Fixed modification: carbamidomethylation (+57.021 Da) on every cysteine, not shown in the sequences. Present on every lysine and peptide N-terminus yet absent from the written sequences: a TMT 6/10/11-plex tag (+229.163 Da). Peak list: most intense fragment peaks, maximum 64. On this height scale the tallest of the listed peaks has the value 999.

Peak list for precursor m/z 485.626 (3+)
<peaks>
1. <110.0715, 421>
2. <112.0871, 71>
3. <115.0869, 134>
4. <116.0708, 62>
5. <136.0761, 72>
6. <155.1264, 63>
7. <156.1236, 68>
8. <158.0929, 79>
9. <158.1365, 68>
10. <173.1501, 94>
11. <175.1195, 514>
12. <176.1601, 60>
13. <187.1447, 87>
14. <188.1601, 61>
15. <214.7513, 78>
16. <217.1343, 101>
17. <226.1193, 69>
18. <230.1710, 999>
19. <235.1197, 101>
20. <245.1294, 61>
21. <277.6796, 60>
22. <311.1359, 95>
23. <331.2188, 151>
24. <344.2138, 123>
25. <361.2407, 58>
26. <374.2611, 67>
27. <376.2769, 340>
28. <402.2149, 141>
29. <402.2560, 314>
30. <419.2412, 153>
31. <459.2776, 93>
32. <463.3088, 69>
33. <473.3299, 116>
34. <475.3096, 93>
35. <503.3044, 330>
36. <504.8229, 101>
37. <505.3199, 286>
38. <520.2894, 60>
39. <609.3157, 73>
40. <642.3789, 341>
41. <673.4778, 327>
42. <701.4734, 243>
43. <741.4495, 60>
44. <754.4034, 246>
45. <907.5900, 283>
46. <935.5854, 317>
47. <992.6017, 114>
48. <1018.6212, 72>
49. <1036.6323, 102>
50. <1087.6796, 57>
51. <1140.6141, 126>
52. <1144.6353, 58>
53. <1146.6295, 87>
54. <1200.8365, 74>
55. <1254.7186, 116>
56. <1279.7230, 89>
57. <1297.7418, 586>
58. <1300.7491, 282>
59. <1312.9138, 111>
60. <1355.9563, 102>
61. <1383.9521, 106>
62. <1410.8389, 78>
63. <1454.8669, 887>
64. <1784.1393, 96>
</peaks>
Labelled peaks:
| m/z | ion |
|---|---|
| 175.1195 | y1 |
| 419.2412 | y3 |
| 520.2894 | y4 |
| 754.4034 | y6 |
| 344.2138 | b1 |
| 701.4734 | b2 |
| 935.5854 | b4 |
| 1036.6323 | b5 |
| 158.0929 | y1-NH3 |
| 402.2149 | y3-NH3 |
| 1018.6212 | b5-H2O |
| 673.4778 | a2 |
| 907.5900 | a4 |
| 1454.8669 | prec |
| 110.0715 | imm. H |
| 112.0871 | imm. R-NH3 |
| 230.1710 | cleaved tag |
Call: NKPHTPFR 99%
Modifications: only the fixed ones
Chemical formula: C61[13C]8H109N17[15N]2O15
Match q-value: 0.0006
Precursor neutral mass: 1453.856 Da

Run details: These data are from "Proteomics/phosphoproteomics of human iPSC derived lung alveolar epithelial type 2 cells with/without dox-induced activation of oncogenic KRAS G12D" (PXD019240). Sample: Homo sapiens. The sample: strain: iPSC line with NKX2-1 GFP and SFTPC tdTomato reporters; material: iPSC-derived alveolar epithelial type 2 cells; genotype: doxycycline-inducible KRAS G12D in AAVS1; extract: whole proteome; tmt mix: doxycycline vs vehicle. Proteins were digested with trypsin. Data were collected on Q Exactive HF-X. Fragment m/z values are singly charged equivalents where a charge could be assigned, and as recorded otherwise.